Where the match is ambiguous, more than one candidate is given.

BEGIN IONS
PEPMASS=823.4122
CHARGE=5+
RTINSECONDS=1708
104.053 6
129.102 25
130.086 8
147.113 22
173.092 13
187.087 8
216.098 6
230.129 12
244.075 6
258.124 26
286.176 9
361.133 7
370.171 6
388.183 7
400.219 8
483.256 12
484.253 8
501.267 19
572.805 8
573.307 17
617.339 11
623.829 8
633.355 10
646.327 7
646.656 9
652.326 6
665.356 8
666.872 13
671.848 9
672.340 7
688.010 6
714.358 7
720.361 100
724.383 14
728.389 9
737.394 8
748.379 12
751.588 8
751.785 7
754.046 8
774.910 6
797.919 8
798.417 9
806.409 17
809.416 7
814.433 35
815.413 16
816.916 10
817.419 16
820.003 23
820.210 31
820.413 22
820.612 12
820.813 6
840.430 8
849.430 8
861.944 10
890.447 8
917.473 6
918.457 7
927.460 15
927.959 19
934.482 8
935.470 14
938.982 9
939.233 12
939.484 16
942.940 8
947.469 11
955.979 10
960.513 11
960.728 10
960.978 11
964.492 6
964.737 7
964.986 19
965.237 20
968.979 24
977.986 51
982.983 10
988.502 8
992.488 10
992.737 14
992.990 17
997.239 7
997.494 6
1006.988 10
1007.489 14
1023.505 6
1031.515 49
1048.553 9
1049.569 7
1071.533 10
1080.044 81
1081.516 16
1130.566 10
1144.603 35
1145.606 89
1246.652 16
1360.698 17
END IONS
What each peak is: y18^3+ = 720.361, y18^2+ = 1080.044, b18^2+ = 977.986, y17^2+ = 1031.515, parent-NH3^5+ M+1 = 820.210, b2 = 258.124, y1-H2O = 129.102, b18-H2O^2+ = 968.979, parent-NH3^5+ = 820.003, parent-NH3^5+ M+2 = 820.413, y1 = 147.113, b17^2+ M+1 = 927.959, y13^2+ M+1 = 817.419, b17^2+ = 927.460, b13^2+ = 724.383, b8 = 935.470, b12^2+ = 666.872, parent-NH3^5+ M+3 = 820.612, a2 = 230.129, y12^2+ = 748.379, b13^3+ = 483.256, b11^2+ = 617.339, y15^2+ = 947.469, y10^2+ = 633.355, y19^2+ = 1130.566, y18-NH3^2+ = 1071.533, y13^2+ = 816.916, y16^2+ = 982.983, b16^2+ = 861.944, b9 = 1048.553, b7 = 798.417, y1-NH3 = 130.086, y14^2+ = 890.447, y19^3+ = 754.046, b15-H2O^2+ = 809.416, b3 = 361.133, y17^3+ = 688.010, b14^2+ = 774.910, b18^3+ = 652.326, imm(M) = 104.053
Ranking:
1. AWCPALRHLGKVDTSSMTPPANFHDDYANRPEFLKK (0.99)
Modified residues: none
Theoretical neutral mass: 4112.0149 Da
Mass error: +2.4 ppm
Explained intensity: 51%
Organism: Akkermansia muciniphila
Neutral mass: 4112.025 Da
Probably co-isolated: TAINTPIQGTAADMIK/2 at m/z 822.94, with b2 = 173.092, b3 = 286.176, b4 = 400.219, b5 = 501.267, y8 = 806.409, y11 = 1144.603

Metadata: The material is from Akkermansia muciniphila ATCC BAA-835. Recorded for this sample: strain: MucT (ATCC BAA-835); material: cells; medium: basal medium; treatment: vehicle control; time: 21 h. Protease used: trypsin. Which instrument and fragmentation? Orbitrap Exploris 480 and HCD.